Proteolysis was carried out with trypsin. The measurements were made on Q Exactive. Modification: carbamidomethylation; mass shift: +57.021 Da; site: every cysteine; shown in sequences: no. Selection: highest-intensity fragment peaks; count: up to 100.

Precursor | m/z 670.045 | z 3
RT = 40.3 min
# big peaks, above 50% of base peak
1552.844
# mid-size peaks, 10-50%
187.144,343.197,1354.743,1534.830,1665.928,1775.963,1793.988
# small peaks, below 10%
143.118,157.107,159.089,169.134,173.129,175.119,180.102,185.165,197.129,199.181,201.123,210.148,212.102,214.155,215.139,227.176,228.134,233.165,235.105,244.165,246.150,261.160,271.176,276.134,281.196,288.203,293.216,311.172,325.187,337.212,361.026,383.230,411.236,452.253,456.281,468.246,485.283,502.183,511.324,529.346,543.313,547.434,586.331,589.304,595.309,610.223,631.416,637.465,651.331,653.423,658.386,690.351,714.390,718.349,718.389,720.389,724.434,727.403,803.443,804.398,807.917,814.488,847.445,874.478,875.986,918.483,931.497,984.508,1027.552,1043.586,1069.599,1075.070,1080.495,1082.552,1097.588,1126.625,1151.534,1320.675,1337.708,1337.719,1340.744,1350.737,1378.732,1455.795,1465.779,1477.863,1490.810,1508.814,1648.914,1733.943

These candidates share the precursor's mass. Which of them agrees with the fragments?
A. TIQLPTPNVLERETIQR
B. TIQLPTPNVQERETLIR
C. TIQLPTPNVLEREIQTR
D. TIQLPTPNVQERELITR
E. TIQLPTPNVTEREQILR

E.

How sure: 99%
What each peak is: y1 at 175.119, y2 at 288.203, y4 at 529.346, y5 at 658.386, y6 at 814.488, y11 at 1354.743, y12 at 1455.795, y13 at 1552.844, y14 at 1665.928, y15 at 1793.988, b2 at 215.139, b3 at 343.197, b4 at 456.281, b12 at 1350.737, y1-H2O at 157.107, y2-NH3 at 271.176, y8-NH3 at 1027.552, y9-NH3 at 1126.625, y11-NH3 at 1337.719, y13-H2O at 1534.830, y14-NH3 at 1648.914, y15-H2O at 1775.963, b2-H2O at 197.129, b3-H2O at 325.187, a2 at 187.144, int(VT-CO) at 173.129, int(IL-CO) at 199.181, int(VT) at 201.123, int(PN) at 212.102, int(IL) at 227.176, int(PNV) at 311.172